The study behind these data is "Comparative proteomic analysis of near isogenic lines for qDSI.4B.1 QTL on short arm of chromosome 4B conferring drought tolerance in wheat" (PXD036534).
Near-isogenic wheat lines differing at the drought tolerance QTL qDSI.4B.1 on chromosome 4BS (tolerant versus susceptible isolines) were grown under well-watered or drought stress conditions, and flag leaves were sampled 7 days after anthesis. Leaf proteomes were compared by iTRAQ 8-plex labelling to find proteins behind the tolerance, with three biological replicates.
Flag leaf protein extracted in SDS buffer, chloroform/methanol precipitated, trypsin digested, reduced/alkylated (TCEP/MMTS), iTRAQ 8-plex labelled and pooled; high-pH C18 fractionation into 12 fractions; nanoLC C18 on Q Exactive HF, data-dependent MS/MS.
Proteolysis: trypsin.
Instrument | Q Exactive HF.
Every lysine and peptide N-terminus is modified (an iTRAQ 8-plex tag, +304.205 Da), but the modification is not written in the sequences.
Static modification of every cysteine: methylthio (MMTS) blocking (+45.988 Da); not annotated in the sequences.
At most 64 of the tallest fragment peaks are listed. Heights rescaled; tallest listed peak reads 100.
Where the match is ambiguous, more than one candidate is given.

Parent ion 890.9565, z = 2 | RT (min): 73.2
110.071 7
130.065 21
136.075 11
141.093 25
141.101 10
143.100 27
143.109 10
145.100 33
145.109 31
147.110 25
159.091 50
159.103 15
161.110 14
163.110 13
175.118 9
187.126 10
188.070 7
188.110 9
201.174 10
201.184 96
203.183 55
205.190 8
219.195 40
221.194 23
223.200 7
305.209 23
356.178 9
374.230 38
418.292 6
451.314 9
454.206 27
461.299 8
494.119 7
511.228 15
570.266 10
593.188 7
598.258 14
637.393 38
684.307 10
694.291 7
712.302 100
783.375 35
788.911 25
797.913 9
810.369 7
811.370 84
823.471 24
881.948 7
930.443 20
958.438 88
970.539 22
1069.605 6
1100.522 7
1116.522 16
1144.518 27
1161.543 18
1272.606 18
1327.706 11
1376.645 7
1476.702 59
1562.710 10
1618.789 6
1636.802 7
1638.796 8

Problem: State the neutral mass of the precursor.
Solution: The value is 1779.898 Da, the product of (m/z − 1.00728) and 2.

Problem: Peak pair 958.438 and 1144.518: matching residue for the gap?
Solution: Peak-to-peak difference 186.080; matches tryptophan (W), residue mass 186.079.

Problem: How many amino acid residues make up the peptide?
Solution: The peptide has 9 residues.

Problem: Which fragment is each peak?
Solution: y(2) +KW at 637.393 | y(3) +W at 823.471 | y(4) +F at 970.539 | y(5) +V at 1069.605 | y(8) +GSN at 1327.706 | b(1) +C at 454.206 | b(2) +G at 511.228 | b(3) +S at 598.258 | b(4) +N at 712.302 | b(5) +V at 811.370 | b(6) +F at 958.438 | b(7) +W at 1144.518 | b(8) 2+ +K at 788.911 | b(4)-H2O at 694.291 | a(3) at 570.266 | a(4) at 684.307 | a(5) at 783.375 | a(6) at 930.443 | a(7) at 1116.522 | precursor-H2O 2+ at 881.948 | imm W at 159.091 | tag ion at 305.209

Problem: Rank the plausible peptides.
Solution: CGSNVFWKW
Probability correct: 0.99

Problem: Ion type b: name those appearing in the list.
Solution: b1, b2, b3, b4, b5, b6, b7 and b8.

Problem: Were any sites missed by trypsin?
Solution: 1 missed, following K8.